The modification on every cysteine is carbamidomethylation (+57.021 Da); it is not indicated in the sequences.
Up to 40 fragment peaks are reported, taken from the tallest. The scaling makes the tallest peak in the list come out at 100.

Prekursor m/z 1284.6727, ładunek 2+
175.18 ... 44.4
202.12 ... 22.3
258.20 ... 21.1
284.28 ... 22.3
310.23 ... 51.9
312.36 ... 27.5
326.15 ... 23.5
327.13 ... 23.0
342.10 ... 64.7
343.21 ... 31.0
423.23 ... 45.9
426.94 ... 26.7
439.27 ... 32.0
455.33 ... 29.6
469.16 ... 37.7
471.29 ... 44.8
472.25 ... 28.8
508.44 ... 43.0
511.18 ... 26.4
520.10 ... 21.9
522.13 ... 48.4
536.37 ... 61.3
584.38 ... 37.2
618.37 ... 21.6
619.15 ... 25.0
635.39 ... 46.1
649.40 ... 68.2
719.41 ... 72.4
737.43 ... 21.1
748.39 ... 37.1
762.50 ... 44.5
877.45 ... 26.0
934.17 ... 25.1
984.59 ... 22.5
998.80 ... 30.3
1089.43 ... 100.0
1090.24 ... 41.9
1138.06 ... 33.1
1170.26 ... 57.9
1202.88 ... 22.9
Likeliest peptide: QTPPDLILLDLM[Oxidation]LPGTDGLTLCR [0.90]
Modified residues: oxidation on M12; Calculated monoisotopic mass: 2567.3339 Da; Bond coverage: 4 of 22; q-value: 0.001; Residues the ladder does not order: Q1-T2, P3-L13, P14-D17, G18-C22
Labelled peaks:
1089.43 → y10
719.41 → y6
1170.26 → y21 2+
310.23 → b3-NH3
635.39 → b6-NH3
175.18 → y1
1090.24 → y10 isotope
748.39 → b7-NH3
511.18 → a5
1202.88 → y11 or b11-NH3
202.12 → a2
737.43 → a7

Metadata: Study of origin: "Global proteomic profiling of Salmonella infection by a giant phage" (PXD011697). Recorded for this sample: organism: Salmonella enterica serovar Typhimurium; material: cells; medium: M9CA medium with glucose. Peptides were produced with trypsin as the protease. Source instrument: Orbitrap Fusion Lumos. Fragments were measured at unit resolution, so match them within 0.5 m/z.